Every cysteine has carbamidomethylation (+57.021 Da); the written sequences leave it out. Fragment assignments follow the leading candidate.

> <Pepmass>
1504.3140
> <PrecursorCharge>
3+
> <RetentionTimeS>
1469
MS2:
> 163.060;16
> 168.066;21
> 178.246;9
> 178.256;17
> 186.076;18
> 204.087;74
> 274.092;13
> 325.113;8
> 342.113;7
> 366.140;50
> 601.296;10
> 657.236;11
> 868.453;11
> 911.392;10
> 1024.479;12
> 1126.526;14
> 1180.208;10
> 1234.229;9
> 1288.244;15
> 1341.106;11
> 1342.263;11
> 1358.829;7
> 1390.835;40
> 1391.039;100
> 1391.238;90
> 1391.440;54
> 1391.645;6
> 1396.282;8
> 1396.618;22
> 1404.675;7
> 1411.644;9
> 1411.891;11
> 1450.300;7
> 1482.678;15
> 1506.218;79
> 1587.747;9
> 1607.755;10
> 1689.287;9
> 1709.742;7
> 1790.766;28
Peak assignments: nothing assigned
Best hit: no peptide assigned

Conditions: The analysed material came from Homo sapiens. Sample details: material: blood plasma IgG; clinical group: healthy control. Proteins were proteolysed with trypsin. Mass spectrometer Orbitrap Fusion Lumos, fragmentation HCD.